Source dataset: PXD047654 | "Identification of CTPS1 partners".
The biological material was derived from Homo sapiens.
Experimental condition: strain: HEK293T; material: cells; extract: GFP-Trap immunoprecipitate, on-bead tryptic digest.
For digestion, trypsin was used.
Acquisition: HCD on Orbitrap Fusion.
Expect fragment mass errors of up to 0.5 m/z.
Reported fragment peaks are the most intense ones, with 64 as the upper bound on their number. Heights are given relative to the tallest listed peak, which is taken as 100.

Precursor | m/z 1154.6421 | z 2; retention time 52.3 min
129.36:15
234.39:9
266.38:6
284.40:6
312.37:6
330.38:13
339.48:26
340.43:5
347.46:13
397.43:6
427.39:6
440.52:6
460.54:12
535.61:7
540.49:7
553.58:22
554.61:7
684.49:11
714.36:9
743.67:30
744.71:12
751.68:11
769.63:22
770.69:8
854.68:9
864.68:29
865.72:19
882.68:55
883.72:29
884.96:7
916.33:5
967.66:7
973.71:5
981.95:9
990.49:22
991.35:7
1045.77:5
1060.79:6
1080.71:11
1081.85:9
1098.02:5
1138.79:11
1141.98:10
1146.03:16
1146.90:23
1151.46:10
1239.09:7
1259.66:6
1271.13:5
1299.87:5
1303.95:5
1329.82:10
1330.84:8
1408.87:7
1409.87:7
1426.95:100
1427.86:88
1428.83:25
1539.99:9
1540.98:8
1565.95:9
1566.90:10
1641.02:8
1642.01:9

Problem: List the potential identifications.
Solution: NSQPIKTLPPATSTEPSVILSK [very strong, 99%]

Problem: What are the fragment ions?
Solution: 129.36 -> y(1)-18; 234.39 -> y(2); 312.37 -> b(3)-18; 330.38 -> b(3) or y(3)-17; 347.46 -> y(3); 427.39 -> b(4); 460.54 -> y(4); 540.49 -> b(5); 714.36 -> y(14)^2+; 743.67 -> y(7); 744.71 -> y(7) isotope; 751.68 -> b(7)-18; 769.63 -> b(7); 770.69 -> b(7) isotope; 854.68 -> a(8) or y(8)-18; 864.68 -> b(8)-18; 882.68 -> b(8); 883.72 -> b(8) isotope; 973.71 -> y(9); 990.49 -> y(19)^2+; 1060.79 -> y(10); 1098.02 -> y(21)^2+; 1146.03 -> precursor-18^2+; 1329.82 -> y(13); 1330.84 -> y(13) isotope; 1426.95 -> y(14); 1427.86 -> y(14) isotope; 1539.99 -> y(15); 1540.98 -> y(15) isotope; 1565.95 -> b(15); 1566.90 -> b(15) isotope; 1641.02 -> y(16); 1642.01 -> y(16) isotope

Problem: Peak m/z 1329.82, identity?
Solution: Ion: y(13). m/z: 1329.82. Corresponds to the last 13 residues (PATSTEPSVILSK), charge 1+.

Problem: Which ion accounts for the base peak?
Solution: The peak at m/z 1426.95 belongs to y(14), i.e. the last 14 residues (PPATSTEPSVILSK), charge 1+.

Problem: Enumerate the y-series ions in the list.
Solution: y2, y3, y4, y7, y9, y10, y13, y14, y15, y16, y19 and y21.

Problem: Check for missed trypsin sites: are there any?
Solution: The peptide has 1, after K6.